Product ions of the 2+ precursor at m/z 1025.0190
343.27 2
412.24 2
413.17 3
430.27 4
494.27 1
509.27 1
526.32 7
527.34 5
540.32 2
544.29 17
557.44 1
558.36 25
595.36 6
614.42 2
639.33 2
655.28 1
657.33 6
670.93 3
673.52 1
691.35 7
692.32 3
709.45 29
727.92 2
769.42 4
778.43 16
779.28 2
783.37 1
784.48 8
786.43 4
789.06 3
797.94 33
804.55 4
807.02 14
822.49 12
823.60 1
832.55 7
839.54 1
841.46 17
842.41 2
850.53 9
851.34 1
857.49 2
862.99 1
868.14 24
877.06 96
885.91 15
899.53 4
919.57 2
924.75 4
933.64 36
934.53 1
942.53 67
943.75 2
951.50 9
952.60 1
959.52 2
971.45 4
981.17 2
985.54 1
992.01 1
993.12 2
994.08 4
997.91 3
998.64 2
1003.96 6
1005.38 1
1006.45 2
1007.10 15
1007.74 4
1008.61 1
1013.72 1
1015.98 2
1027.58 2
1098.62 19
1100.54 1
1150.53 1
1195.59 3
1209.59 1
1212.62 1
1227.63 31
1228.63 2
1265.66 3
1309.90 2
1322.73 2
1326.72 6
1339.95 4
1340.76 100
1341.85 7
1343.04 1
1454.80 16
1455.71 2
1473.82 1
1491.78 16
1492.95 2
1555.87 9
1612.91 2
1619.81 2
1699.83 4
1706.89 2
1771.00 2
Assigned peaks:
  430.27 b2
  494.27 y5
  558.36 b3
  595.36 y6
  691.35 y7-18
  709.45 y7
  784.48 b5
  804.55 y8-18
  822.49 y8
  823.60 y8 iso1
  899.53 b6
  951.50 y9
  952.60 y9 iso1
  1015.98 precursor-18(2+)
  1098.62 b8
  1227.63 b9
  1228.63 b9 iso1
  1265.66 y12
  1340.76 b10
  1341.85 b10 iso1
  1454.80 b11
  1455.71 b11 iso1
  1491.78 y14
  1492.95 y14 iso1
  1555.87 b12
  1612.91 b13
  1699.83 b14
  1706.89 y16
Candidates, best first:
* [TMT6plex]-LSQPEDQAEINTGSALF (high, 99%)
Mods: a TMT 6/10/11-plex tag on the N-terminus
Chemical formula: C86[13C]4H142N21[15N]O32
Monoisotopic mass: 2048.0265 Da
Precursor mass error: -1.5 ppm
Matched intensity: 39%
Backbone bonds with an ion: 12 of 16
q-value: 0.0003
Residues the ladder does not order: P4-E5, Q7-A8, A15-F17

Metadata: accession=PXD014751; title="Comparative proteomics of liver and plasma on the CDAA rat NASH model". Sample organism: Rattus norvegicus. The sample: strain: Han Wistar (RjHan:WI); time: 12 weeks on diet; diet: CDAA and CSAA animals mixed in one TMT plex. The protease here was trypsin. MS/MS on Orbitrap Fusion Lumos, fragmentation by CID. The fragment scans are low resolution (about ±0.5 m/z).